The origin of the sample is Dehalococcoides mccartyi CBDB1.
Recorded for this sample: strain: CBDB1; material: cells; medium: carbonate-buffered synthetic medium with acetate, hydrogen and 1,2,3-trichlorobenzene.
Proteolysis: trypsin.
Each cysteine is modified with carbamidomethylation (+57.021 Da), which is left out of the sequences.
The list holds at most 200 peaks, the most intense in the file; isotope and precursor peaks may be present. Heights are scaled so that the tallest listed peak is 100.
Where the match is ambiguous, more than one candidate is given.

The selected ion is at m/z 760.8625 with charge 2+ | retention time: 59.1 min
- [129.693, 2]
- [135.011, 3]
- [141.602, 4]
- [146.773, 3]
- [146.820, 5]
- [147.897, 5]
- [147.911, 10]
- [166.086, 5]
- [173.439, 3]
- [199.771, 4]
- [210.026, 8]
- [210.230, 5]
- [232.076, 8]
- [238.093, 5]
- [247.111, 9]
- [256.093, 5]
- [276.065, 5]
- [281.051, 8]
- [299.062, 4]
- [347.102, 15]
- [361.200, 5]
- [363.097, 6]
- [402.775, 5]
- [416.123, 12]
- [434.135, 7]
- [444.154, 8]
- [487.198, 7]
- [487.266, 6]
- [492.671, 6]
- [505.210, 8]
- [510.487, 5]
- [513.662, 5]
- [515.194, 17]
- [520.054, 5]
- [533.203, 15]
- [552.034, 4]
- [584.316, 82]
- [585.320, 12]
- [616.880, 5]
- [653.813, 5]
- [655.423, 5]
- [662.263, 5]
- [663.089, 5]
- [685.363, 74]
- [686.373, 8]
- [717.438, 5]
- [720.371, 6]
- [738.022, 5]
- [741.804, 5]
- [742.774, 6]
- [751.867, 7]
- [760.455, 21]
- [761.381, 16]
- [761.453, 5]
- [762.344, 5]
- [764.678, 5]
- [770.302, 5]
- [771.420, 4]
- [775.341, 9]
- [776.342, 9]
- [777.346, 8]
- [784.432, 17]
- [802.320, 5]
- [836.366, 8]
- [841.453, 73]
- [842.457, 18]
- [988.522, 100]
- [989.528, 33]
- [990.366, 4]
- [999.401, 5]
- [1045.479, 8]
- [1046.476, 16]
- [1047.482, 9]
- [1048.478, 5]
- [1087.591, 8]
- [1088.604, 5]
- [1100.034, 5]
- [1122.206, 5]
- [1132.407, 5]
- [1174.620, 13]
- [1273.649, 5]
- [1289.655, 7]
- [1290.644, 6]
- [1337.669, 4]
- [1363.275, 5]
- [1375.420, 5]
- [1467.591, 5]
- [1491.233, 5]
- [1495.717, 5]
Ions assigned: 232.076 [b2], 276.065 [CD internal], 347.102 [b3], 363.097 [CDS internal], 416.123 [b4-H2O], 434.135 [b4], 487.266 [y5], 505.210 [a5], 515.194 [b5-H2O], 533.203 [b5], 584.316 [y6], 585.320 [y6 iso1], 662.263 [b6-H2O], 685.363 [y7], 784.432 [y8], 836.366 [b8], 841.453 [y9], 842.457 [y9 iso1], 988.522 [y10], 989.528 [y10 iso1], 1087.591 [y11], 1088.604 [y11 iso1], 1174.620 [y12], 1289.655 [y13]
Peptide: ACDSVFGVTPPSAGR - confident, 99%
Modified residues: only the fixed ones
Formula: C64H101N19O22S
Precursor mass error: +1.0 ppm
Intensity explained: 59%
Bonds covered: 9 of 14
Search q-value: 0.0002
From protein: Hydrogenase, group 3, VhuA subunit (cbdbA597, A0A916KM26)
Protein positions: 75-89
Observed mass: 1519.710 Da